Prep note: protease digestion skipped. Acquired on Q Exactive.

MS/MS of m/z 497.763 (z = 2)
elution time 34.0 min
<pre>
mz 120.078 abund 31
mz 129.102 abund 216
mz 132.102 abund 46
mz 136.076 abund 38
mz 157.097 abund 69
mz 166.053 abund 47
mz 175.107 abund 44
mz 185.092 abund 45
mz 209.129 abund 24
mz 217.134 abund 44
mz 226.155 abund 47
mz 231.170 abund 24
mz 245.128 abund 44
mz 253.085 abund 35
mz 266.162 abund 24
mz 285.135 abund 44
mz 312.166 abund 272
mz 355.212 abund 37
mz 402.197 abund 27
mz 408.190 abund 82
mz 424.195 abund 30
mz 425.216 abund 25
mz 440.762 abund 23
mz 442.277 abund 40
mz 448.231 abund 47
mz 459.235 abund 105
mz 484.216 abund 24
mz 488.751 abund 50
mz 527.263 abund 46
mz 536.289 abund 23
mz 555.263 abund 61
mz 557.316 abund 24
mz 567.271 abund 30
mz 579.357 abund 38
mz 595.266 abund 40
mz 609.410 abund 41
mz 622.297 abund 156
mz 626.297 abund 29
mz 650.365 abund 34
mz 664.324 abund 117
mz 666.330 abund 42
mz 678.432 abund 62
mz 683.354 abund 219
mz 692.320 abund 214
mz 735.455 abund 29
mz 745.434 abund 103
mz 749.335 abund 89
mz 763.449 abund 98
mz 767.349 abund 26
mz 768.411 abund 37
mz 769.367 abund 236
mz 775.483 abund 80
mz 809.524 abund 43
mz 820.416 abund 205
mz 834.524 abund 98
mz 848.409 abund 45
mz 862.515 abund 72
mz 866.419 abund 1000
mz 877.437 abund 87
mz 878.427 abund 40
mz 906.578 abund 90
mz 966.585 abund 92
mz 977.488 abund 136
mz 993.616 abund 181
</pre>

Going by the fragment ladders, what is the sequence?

Precursor m/z 497.763 at 2+ works out to 993.511 Da neutral mass.

From a start of water plus a proton (19.018), the y ions read from the C-terminal end:
y? 175.107: +156.089 = a gap (could be R, or G + V, in either order)
y? 312.166: +137.059 = H
y? 459.235: +147.069 = F
y? 622.297: +163.062 = Y
y? 769.367: +147.070 = F
y? 866.419: +97.052 = P
MH+ - last y ion: 128.10 = K

Start at 1.007 (a proton) and follow the b series from the N-terminus:
b2 226.155: +225.148 = a gap (could be K + P, in either order)
b4 536.289: +310.134 = a gap (could be F + Y, in either order)
b5 683.354: +147.065 = F
b6 820.416: +137.062 = H
b7 877.437: +57.021 = G
Taking water and the last b ion from MH+ leaves 99.07 = V

Matched peptide: KPFYFHGV. Calculated mass: 993.507 Da.

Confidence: almost certain, 99%
Peak labels: Imm-F 120.08, Imm-Y 136.08, y2-H2O 157.10, y2 175.11, b2-NH3 209.13, internal-PF-CO 217.13, b2 226.16, internal-PF 245.13, internal-FH 285.14, y3 312.17, b3-H2O 355.21, b6-NH3^2 402.20, internal-PFY 408.19, y4 459.24, parent-H2O^2 488.75, b4 536.29, internal-PFYF 555.26, internal-FYFH 595.27, y5 622.30, b5-NH3 666.33, b5 683.35, internal-PFYFH 692.32, internal-PFYFHG 749.34, y6 769.37, b6 820.42, y7 866.42, b7 877.44